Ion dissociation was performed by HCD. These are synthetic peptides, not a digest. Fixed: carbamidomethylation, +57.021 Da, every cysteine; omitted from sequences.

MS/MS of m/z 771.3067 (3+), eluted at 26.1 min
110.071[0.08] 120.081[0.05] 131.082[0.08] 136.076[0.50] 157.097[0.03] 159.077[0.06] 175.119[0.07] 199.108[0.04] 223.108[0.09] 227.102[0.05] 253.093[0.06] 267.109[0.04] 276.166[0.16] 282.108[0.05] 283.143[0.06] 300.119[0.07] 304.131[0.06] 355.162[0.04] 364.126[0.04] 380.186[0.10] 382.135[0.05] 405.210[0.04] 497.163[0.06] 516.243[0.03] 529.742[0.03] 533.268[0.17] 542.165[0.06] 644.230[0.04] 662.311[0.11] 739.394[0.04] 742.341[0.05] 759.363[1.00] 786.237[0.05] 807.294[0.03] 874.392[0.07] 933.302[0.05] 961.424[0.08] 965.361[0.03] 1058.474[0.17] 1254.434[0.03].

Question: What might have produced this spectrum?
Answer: ASYFDEHDCEPSDPEQETR
Posterior probability: 99%

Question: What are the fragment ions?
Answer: 110.071 H immonium, 120.081 F immonium, 131.082 a2, 136.076 Y immonium, 159.077 b2, 175.119 y1, 199.108 internal EP-CO, 227.102 internal EP, 253.093 internal HD, 267.109 internal EH, 276.166 y2, 282.108 internal PSD-H2O, 300.119 internal PSD, 304.131 b3-H2O, 355.162 internal PEQ, 364.126 internal DEH-H2O, 380.186 y6(2+), 382.135 internal DEH, 405.210 y3, 497.163 internal DEHD, 516.243 y4-NH3, 529.742 y9(2+), 533.268 y4, 542.165 internal EHDC, 662.311 y5, 742.341 y6-NH3, 759.363 y6, 874.392 y7, 961.424 y8, 965.361 b8, 1058.474 y9, 1254.434 b10

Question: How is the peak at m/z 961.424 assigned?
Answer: m/z 961.424 = y8; the last 8 residues (SDPEQETR), charge 1+.

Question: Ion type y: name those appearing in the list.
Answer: y1, y2, y3, y4, y5, y6, y7, y8 and y9.

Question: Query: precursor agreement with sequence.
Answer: +0.5 ppm, based on a calculated m/z of 771.3063.

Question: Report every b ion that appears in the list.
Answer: b2, b8 and b10.